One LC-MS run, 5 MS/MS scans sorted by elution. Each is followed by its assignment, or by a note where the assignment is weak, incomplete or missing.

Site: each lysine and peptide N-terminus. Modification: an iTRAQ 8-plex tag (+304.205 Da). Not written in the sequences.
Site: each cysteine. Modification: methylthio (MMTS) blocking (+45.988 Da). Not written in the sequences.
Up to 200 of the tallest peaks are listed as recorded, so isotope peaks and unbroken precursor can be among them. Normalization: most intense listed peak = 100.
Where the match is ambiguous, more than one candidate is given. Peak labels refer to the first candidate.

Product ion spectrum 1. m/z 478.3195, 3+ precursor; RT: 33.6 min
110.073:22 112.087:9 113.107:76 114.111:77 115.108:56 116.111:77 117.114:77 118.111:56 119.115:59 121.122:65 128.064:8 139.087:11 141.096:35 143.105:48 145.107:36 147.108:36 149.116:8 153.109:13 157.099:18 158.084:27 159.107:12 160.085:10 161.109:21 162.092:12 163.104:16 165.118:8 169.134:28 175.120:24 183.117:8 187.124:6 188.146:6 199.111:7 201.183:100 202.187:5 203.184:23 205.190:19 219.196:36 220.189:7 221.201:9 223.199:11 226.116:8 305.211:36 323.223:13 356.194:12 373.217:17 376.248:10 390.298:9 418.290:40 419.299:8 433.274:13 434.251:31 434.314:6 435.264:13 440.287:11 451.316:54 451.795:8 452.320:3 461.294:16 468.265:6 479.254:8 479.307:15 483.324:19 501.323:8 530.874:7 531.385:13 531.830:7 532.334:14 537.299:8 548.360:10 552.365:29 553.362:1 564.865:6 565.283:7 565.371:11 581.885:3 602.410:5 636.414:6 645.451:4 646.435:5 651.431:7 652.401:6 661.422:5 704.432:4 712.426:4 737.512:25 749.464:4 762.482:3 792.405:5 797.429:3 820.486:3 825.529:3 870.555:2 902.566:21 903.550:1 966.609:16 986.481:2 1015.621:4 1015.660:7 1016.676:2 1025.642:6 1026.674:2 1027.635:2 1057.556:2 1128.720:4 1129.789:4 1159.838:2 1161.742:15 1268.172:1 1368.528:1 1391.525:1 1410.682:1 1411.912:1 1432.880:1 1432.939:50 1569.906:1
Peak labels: none
Plausible peptides: no reliable match

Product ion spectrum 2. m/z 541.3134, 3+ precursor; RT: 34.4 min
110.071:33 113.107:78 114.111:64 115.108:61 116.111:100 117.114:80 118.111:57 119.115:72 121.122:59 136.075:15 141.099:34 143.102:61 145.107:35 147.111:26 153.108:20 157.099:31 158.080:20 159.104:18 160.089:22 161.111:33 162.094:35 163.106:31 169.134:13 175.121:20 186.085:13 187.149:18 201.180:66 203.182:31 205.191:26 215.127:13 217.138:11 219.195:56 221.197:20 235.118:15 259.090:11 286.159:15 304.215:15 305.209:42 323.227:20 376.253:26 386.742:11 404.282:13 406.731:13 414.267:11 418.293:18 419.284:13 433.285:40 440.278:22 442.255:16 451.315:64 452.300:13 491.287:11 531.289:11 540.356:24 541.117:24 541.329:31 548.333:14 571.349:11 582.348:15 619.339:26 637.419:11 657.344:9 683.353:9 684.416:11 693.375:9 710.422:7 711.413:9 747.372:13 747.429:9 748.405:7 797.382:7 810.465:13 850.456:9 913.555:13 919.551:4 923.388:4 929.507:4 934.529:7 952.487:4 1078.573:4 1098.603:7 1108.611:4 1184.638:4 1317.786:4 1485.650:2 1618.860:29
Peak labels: 451.315 [y1 +K]; 582.348 [y2 +M]; 810.465 [y4 +VE]; 286.159 [b2^2 +HE]; 406.731 [b4^2 +LQ]; 693.375 [y3-H2O]; 414.267 [a1]; 110.071 [immonium H]; 305.209 [tag ion]; 113.107 [tag reporter]; 114.111 [tag reporter]; 115.108 [tag reporter]; 116.111 [tag reporter]; 117.114 [tag reporter]; 118.111 [tag reporter]; 119.115 [tag reporter]; 121.122 [tag reporter]
Plausible peptides: {"HELQVEMK": "tentative, 60%"}

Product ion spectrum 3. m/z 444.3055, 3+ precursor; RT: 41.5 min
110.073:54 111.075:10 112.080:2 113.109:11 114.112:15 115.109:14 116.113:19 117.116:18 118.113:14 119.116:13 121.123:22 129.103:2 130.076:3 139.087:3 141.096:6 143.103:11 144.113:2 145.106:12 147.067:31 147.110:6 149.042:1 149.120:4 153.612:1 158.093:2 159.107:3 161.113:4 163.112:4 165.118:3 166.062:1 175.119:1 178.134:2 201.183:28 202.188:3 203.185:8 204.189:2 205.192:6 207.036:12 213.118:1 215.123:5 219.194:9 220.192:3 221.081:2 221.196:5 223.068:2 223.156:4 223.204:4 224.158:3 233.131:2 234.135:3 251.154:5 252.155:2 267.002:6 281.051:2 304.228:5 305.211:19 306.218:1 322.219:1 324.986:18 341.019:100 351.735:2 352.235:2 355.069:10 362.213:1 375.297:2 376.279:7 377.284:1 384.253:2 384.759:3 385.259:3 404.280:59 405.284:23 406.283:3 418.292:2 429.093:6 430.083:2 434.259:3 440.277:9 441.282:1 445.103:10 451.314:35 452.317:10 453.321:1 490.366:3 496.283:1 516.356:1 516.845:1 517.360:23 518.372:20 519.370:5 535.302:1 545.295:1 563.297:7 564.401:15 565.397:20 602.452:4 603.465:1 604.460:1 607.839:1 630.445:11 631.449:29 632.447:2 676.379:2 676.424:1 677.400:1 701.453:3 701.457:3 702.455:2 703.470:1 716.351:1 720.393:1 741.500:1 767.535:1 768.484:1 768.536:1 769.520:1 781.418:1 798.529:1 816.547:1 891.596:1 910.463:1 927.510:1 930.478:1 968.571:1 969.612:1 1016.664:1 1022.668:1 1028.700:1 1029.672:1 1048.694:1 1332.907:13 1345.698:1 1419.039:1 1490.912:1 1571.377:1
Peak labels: none
Plausible peptides: no peptide assigned

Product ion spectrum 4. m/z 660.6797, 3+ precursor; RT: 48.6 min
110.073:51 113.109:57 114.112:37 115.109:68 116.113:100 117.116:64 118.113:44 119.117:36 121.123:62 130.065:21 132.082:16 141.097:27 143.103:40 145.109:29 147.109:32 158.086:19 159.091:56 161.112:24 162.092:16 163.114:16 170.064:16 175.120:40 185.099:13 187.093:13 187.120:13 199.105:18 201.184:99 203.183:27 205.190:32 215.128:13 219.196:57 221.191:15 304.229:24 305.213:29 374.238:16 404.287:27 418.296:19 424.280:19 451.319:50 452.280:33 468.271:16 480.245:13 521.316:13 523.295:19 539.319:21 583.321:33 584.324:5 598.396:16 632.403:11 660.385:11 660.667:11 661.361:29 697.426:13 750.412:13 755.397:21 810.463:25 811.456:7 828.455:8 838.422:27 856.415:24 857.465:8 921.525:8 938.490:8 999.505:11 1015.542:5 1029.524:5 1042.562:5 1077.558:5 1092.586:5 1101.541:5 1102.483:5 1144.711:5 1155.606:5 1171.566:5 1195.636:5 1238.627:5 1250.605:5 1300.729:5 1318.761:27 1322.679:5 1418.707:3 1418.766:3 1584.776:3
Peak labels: 175.120 [y1 +R]; 583.321 [y5]; 810.463 [y7 +NL]; 452.280 [b1 +F]; 539.319 [b2 +S]; 755.397 [b4 +SE]; 838.422 [b5-H2O]; 424.280 [a1]; 110.073 [immonium H]; 159.091 [immonium W]; 305.213 [tag ion]; 113.109 [tag reporter]; 114.112 [tag reporter]; 115.109 [tag reporter]; 116.113 [tag reporter]; 117.116 [tag reporter]; 118.113 [tag reporter]; 119.117 [tag reporter]; 584.324 [y5 13C]
Plausible peptides: {"FSSETWQNLGTLHR": "tentative, 45%"}

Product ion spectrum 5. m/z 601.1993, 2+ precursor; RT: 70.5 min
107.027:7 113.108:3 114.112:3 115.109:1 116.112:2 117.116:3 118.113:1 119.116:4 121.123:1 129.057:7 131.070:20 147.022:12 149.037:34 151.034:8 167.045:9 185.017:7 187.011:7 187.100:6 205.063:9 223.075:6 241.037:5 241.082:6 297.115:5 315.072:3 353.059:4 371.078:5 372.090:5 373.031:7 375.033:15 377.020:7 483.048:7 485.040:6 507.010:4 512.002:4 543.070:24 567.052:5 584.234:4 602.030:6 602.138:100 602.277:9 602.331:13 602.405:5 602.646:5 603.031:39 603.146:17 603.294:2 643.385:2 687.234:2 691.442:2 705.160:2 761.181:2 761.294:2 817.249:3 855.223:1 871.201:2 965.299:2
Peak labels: none
Plausible peptides: no confident match

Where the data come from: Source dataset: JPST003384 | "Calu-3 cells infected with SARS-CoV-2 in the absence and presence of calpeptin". The biological source of the sample is Homo sapiens. Sample details: strain: Calu-3; material: cells. Digested with trypsin. Measurements were performed with TripleTOF 5600 as the instrument.